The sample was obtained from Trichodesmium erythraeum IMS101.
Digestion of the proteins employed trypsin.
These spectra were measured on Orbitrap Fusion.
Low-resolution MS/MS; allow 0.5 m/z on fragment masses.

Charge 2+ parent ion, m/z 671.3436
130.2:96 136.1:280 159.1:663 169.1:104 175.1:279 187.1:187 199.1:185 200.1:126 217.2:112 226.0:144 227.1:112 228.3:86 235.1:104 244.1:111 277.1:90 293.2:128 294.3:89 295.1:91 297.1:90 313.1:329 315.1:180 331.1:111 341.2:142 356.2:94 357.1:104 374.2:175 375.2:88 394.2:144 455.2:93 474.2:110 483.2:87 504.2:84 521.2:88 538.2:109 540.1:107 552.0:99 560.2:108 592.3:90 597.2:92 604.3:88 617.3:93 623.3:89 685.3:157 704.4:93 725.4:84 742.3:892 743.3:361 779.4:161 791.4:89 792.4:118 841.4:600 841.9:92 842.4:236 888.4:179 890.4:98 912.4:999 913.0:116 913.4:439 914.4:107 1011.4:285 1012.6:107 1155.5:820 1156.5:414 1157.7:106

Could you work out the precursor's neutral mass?
Computed: 1340.673 Da. Method: (m/z − 1.00728) × 2.

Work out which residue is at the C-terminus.
R = arginine.

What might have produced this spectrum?
SVGSVAVGFFSER
Posterior probability: 0.99
Other contenders: n/a

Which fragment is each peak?
  159.1 a2+
  169.1 b2-H2O+
  175.1 y1+
  187.1 b2+
  226.0 b3-H2O+
  244.1 b3+
  313.1 b4-H2O+
  331.1 b4+
  483.2 b6-H2O+
  521.2 y4-NH3+
  538.2 y4+
  685.3 y5+
  742.3 y6+
  743.3 y6+ iso1
  841.4 y7+
  912.4 y8+
  1011.4 y9+
  1012.6 y9+ iso1
  1155.5 y11+
  1156.5 y11+ iso1

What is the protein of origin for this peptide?
AMP-dependent synthetase and ligase (Tery_1972, Q113V1), residues 534 to 546.

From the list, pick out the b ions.
b2, b3 and b4.

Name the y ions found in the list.
y1, y4, y5, y6, y7, y8, y9 and y11.

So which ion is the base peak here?
The peak at m/z 912.4 is y8+: the last 8 residues (AVGFFSER), charge 1+.